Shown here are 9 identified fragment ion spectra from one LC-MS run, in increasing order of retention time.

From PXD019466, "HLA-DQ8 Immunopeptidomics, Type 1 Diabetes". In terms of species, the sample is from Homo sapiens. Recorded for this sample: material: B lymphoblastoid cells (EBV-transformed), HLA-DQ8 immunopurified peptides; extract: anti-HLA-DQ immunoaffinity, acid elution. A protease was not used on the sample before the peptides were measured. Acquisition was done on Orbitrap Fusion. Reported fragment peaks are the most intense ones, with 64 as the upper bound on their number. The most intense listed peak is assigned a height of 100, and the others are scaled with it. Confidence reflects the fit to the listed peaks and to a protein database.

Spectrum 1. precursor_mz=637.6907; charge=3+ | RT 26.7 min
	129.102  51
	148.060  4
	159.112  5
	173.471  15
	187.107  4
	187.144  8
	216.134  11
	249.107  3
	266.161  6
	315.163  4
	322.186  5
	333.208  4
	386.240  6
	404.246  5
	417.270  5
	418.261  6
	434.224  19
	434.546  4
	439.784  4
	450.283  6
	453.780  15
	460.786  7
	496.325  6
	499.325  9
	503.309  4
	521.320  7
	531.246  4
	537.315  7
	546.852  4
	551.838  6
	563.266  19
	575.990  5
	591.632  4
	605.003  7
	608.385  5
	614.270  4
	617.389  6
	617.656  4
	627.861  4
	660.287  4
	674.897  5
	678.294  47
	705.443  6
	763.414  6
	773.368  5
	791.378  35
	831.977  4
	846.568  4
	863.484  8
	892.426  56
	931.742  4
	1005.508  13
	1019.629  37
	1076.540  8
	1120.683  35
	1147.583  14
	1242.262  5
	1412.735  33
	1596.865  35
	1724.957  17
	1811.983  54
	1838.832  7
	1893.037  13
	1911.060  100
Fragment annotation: [(1911.060, "prec"), (892.426, "y8"), (1811.983, "y17"), (678.294, "y6"), (1019.629, "b10"), (1596.865, "y15"), (791.378, "y7"), (1120.683, "b11"), (1412.735, "y13"), (563.266, "y5"), (434.224, "y4"), (1724.957, "y16"), (453.780, "b9++"), (1147.583, "y11"), (1005.508, "y9"), (216.134, "SK internal"), (499.325, "b5"), (1076.540, "y10"), (617.389, "b12++"), (418.261, "b8++"), (763.414, "y14++"), (386.240, "b4"), (450.283, "KALH internal"), (266.161, "HK internal"), (551.838, "b11-H2O++"), (773.368, "y7-H2O"), (322.186, "ALH internal"), (674.897, "b13++"), (608.385, "b12-H2O++"), (159.112, "a2"), (660.287, "y6-H2O"), (148.060, "y1"), (315.163, "EKG internal"), (187.107, "b2"), (831.977, "b16++"), (249.107, "y2")]
Putative IDs:
- VSKALHKAALTIDEKGTE [99%]

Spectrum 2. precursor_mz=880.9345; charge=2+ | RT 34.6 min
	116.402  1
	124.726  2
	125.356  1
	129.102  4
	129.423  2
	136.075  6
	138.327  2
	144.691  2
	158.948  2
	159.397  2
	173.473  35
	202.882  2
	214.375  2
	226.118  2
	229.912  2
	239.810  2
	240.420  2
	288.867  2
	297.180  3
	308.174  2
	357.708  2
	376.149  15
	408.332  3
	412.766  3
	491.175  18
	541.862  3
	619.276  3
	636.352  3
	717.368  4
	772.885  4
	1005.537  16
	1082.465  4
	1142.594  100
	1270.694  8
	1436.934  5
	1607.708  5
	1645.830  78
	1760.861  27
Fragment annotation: [(1142.594, "y9"), (1645.830, "y13"), (1760.861, "prec"), (491.175, "b4"), (376.149, "b3"), (1270.694, "y10"), (136.075, "Y immonium"), (717.368, "y5"), (619.276, "b5")]
Putative IDs:
- DPYDKPNTIYIERH [90%]

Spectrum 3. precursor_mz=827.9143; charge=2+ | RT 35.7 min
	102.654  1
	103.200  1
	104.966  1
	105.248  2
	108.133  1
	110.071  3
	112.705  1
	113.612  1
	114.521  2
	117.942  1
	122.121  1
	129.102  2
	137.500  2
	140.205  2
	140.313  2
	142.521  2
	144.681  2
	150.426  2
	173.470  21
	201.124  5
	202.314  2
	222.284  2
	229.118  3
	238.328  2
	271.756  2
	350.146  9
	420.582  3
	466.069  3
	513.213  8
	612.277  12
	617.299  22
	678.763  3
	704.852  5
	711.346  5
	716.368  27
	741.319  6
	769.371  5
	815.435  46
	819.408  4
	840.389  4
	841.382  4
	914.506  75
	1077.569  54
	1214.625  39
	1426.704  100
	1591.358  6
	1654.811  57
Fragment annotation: [(1426.704, "y13"), (914.506, "y9"), (1654.811, "prec"), (1077.569, "y10"), (815.435, "y8"), (1214.625, "y11"), (716.368, "y7"), (617.299, "y6"), (612.277, "PDHYV internal"), (350.146, "PDH internal"), (741.319, "b6"), (201.124, "a2"), (704.852, "y13-H2O++"), (711.346, "PDHYVV internal"), (769.371, "y14-H2O++"), (840.389, "b7"), (110.071, "H immonium"), (229.118, "b2")]
Putative IDs:
- VEPDHYVVVGAQRDA [99%]

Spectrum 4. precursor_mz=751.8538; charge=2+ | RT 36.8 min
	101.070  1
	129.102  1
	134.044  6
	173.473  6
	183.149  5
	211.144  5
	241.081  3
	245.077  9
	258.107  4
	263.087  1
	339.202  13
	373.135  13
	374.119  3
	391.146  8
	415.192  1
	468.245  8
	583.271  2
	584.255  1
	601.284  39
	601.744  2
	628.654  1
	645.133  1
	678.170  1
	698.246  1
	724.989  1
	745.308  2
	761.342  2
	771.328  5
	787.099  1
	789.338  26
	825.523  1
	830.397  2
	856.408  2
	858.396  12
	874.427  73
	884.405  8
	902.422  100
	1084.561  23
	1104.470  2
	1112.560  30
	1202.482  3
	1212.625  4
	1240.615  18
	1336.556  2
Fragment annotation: [(902.422, "b8"), (874.427, "a8"), (601.284, "y5"), (1112.560, "b10"), (789.338, "b7"), (1084.561, "a10"), (1240.615, "b11"), (373.135, "y3-H2O"), (339.202, "PIQ internal"), (245.077, "y2-H2O"), (468.245, "PIQE internal"), (884.405, "b8-H2O"), (391.146, "y3"), (134.044, "y1"), (771.328, "b7-H2O"), (211.144, "IP internal"), (183.149, "IP-CO internal"), (1212.625, "a11"), (258.107, "QE internal"), (374.119, "y3-NH3"), (761.342, "a7"), (583.271, "y5-H2O"), (263.087, "y2"), (101.070, "Q immonium"), (584.255, "y5-NH3"), (415.192, "b3")]
Putative IDs:
- REEEGSTIPIQED [99%]

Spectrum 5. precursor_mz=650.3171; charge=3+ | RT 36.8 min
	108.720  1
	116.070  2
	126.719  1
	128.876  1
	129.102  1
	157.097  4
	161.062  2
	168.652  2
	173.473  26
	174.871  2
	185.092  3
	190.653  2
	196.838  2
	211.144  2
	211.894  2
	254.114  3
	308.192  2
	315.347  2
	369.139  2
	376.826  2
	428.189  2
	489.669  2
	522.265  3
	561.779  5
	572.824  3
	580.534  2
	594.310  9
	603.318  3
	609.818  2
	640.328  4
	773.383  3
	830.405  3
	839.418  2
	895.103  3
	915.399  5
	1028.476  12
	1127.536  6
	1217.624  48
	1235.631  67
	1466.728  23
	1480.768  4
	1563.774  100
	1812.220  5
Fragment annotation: [(1563.774, "y14"), (1466.728, "y13"), (1028.476, "y9"), (1127.536, "y10"), (915.399, "y8"), (157.097, "a2"), (185.092, "b2"), (773.383, "y14-H2O++"), (254.114, "b3-H2O"), (830.405, "y15-H2O++"), (839.418, "y15++"), (369.139, "b4-NH3")]
Putative IDs:
- SPSNPPEIVISSREDNHA [90%]

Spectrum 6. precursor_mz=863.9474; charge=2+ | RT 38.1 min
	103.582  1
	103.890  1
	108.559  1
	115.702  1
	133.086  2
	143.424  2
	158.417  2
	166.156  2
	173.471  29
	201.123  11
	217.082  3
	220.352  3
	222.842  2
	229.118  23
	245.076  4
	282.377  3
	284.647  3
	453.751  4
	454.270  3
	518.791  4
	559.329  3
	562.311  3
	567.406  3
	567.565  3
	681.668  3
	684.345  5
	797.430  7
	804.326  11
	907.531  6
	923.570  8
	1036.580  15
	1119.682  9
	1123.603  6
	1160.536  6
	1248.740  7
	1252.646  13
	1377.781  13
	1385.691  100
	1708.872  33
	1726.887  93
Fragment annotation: [(1385.691, "y12"), (1726.887, "prec"), (229.118, "b2"), (1377.781, "b12"), (804.326, "y7"), (201.123, "a2"), (1119.682, "b10"), (923.570, "b8"), (1248.740, "b11"), (797.430, "b14++"), (1160.536, "y10"), (684.345, "y12-H2O++"), (245.076, "y2-H2O"), (217.082, "ES internal")]
Putative IDs:
- EVIPKRISPVEESED [99%]

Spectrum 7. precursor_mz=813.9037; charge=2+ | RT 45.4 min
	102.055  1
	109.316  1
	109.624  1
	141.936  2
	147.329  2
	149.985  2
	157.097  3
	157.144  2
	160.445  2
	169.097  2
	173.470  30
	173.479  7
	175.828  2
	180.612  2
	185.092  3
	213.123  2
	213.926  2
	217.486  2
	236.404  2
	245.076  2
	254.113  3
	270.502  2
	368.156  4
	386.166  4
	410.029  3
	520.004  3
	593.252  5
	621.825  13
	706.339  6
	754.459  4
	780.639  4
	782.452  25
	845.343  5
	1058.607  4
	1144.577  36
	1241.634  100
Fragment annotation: [(1241.634, "y11"), (1144.577, "y10"), (706.339, "y6"), (593.252, "y5"), (386.166, "b4"), (368.156, "b4-H2O"), (254.113, "b3-H2O"), (185.092, "b2"), (157.097, "a2"), (245.076, "y2-H2O"), (102.055, "E immonium")]
Putative IDs:
- SPSNPPEIVISSRED [90%]

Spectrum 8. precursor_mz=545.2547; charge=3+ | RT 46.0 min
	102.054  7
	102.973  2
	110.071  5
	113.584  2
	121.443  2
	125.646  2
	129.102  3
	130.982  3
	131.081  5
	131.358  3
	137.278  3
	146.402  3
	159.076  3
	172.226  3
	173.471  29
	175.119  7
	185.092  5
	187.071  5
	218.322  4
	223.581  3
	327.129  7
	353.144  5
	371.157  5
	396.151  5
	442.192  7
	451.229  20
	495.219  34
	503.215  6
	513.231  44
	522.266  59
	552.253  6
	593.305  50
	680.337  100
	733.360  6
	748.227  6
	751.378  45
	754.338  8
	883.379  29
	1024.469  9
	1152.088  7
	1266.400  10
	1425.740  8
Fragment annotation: [(680.337, "y6"), (522.266, "y4"), (593.305, "y5"), (751.378, "y7"), (513.231, "b6"), (495.219, "b6-H2O"), (883.379, "b10"), (451.229, "y3"), (1024.469, "y10"), (754.338, "b9"), (327.129, "b4"), (442.192, "PSGEA internal"), (102.054, "E immonium"), (175.119, "y1"), (733.360, "y7-H2O"), (131.081, "AS-CO internal"), (396.151, "b5-H2O"), (187.071, "GE internal"), (371.157, "PSGE internal"), (185.092, "a2"), (159.076, "AS internal")]
Putative IDs:
- DPGGSVPSGEASAAFER [99%]

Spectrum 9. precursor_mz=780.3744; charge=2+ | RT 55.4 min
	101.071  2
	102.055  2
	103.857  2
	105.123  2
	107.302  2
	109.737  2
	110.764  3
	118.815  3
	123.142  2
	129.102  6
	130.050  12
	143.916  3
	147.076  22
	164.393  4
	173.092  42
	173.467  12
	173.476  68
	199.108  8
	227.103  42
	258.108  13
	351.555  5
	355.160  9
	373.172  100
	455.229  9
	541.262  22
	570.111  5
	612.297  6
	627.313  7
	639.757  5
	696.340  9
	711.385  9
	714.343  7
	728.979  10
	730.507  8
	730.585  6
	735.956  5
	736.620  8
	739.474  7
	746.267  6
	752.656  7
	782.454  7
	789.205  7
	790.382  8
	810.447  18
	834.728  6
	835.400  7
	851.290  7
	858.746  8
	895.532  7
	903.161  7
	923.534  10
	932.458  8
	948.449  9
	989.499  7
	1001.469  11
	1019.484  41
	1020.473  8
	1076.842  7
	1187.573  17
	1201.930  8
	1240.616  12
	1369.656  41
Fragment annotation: [(373.172, "y3"), (1019.484, "b10"), (541.262, "y5"), (147.076, "y1"), (1187.573, "b12"), (258.108, "y2-H2O"), (130.050, "y1-NH3"), (1001.469, "b10-H2O"), (948.449, "b9"), (355.160, "y3-H2O"), (455.229, "PPPY internal"), (696.340, "b7-H2O"), (627.313, "PPPYTA internal"), (714.343, "b7"), (612.297, "y6"), (102.055, "E immonium"), (101.071, "Q immonium")]
Putative IDs:
- SPPPYTAYAAPAPEQ [90%]